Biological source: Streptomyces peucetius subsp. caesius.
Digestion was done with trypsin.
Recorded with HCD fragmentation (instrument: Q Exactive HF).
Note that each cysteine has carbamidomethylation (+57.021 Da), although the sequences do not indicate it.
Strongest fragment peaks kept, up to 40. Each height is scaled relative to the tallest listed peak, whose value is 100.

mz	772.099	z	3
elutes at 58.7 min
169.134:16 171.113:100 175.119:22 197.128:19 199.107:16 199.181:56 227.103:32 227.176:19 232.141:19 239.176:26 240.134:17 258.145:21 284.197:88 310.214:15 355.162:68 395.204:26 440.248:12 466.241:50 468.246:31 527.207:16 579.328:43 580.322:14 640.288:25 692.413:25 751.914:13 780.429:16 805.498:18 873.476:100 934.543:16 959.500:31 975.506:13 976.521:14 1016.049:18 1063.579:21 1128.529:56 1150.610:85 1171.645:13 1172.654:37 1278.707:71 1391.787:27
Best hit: AVIIGDPEQIKSEELLLAYGR
Estimated confidence: 99%
Mods: none | Chemical formula: C104H172N26O33 | Share of listed intensity explained: 75% | Taxon: Streptomyces peucetius | Measured neutral mass: 2313.275 Da | Stretches of unproven order: A1-V2, G5-D6, P7-Q9
Assignments: 171.113 b2, 175.119 y1, 199.107 internal-PE-CO, 199.181 internal-II-CO, 227.103 internal-PE, 227.176 internal-II, 232.141 y2, 284.197 b3, 355.162 internal-PEQ, 395.204 y3, 466.241 y4, 468.246 internal-PEQI, 579.328 y5, 692.413 y6, 751.914 y13-NH3^2+, 805.498 y7, 873.476 y15^2+, 934.543 y8, 959.500 y17^2+, 1016.049 y18^2+, 1063.579 y9, 1150.610 y10, 1278.707 y11, 1391.787 y12